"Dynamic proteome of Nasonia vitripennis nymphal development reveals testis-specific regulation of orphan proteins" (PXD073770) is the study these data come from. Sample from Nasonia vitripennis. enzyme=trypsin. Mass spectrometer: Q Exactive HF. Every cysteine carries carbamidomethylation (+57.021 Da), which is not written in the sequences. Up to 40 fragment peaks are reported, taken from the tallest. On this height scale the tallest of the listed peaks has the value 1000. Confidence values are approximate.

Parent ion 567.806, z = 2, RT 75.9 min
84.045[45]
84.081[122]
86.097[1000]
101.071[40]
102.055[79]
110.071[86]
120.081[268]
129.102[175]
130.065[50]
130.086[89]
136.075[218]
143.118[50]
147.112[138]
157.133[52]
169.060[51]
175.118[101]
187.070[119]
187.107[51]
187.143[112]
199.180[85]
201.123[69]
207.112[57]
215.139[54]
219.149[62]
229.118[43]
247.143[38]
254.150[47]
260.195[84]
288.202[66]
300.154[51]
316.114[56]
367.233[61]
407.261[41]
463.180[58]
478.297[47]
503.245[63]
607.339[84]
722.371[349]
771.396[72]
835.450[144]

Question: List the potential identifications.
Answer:
#1 EGLIDEAFLK [0.99]

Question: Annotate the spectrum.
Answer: 84.045 [immonium E-H2O], 84.081 [immonium K-NH3], 86.097 [immonium L/I], 102.055 [a1], 120.081 [immonium F], 129.102 [y1-H2O], 130.086 [y1-NH3], 147.112 [y1], 169.060 [b2-H2O], 187.070 [b2], 201.123 [internal ID-CO], 229.118 [internal ID], 260.195 [y2], 300.154 [b3], 316.114 [internal DEA], 407.261 [y3], 463.180 [internal DEAF], 478.297 [y4], 607.339 [y5], 722.371 [y6], 835.450 [y7]

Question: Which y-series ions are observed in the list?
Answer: y1, y2, y3, y4, y5, y6 and y7.

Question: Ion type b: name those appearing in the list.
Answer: b2 and b3.